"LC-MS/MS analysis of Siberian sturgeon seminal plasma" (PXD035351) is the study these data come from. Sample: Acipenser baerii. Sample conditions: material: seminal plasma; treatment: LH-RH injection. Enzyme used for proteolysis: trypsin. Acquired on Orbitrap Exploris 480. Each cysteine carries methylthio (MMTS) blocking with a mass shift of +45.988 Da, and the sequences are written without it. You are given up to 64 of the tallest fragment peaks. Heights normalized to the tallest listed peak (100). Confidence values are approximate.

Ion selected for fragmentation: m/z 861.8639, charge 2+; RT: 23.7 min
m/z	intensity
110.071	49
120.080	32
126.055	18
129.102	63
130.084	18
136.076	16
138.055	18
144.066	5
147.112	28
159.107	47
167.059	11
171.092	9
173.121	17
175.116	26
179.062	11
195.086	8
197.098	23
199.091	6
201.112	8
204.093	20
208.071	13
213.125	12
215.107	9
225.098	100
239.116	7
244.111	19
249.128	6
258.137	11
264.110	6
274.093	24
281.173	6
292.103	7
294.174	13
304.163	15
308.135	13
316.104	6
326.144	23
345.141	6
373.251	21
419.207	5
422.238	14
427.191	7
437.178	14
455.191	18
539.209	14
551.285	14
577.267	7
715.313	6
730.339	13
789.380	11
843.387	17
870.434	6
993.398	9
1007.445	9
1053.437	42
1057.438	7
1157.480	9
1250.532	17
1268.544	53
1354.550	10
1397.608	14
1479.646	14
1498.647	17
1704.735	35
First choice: unknown
Precursor neutral mass: 1721.713 Da